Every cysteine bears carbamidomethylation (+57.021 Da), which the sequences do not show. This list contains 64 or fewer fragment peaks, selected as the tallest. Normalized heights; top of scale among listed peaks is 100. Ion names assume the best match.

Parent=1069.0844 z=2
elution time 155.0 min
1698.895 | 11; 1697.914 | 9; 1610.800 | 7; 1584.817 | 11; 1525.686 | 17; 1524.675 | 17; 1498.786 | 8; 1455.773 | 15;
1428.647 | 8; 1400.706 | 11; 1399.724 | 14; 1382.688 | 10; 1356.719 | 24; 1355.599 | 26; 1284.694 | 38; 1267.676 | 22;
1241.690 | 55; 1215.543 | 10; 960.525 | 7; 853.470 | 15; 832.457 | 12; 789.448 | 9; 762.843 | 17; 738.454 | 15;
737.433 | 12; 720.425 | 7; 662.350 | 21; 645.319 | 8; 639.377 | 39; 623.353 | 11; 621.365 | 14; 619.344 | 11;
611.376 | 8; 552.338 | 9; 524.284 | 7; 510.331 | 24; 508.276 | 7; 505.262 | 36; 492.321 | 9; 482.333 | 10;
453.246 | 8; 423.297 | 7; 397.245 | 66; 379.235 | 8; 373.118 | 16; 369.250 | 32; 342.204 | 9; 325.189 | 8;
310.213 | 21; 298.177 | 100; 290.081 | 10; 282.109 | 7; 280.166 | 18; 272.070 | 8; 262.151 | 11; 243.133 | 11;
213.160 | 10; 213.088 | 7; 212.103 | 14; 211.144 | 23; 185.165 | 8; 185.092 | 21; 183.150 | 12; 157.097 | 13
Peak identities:
- 505.262: y4
- 662.350: y5
- 832.457: y7
- 960.525: y8
- 1284.694: y11
- 1399.724: y12
- 1498.786: y13
- 185.092: b2
- 298.177: b3
- 397.245: b4
- 510.331: b5
- 639.377: b6
- 738.454: b7
- 853.470: b8
- 645.319: y5-NH3
- 1267.676: y11-NH3
- 1382.688: y12-NH3
- 1610.800: y14-NH3
- 280.166: b3-H2O
- 379.235: b4-H2O
- 492.321: b5-H2O
- 621.365: b6-H2O
- 720.425: b7-H2O
- 157.097: a2
- 369.250: a4
- 482.333: a5
- 611.376: a6
- 183.150: int PL-CO
- 185.165: int LV-CO
- 211.144: int PL
- 212.103: int PN
- 213.088: int DP
- 213.160: int LV
- 243.133: int LE
- 310.213: int PLV
- 325.189: int PNI
- 342.204: int VLE
- 423.297: int PLVL
- 453.246: int PNIQ
- 524.284: int PNIQA
- 552.338: int PLVLE
- 623.353: int PNIQAV
Rank 1: SPLVLEVDPNIQAVR[Deamidated]TQEK
Match probability: 0.65
Alternative assignments: SPLVLEVDPNIQAVRTQ[Deamidated]EK, probability 0.35
Protein's organism: Homo sapiens

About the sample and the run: The sample originates from Homo sapiens. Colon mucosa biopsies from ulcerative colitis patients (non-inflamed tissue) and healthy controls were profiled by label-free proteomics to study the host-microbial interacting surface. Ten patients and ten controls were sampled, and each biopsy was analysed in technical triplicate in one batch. MS2 fragmentation method: HCD.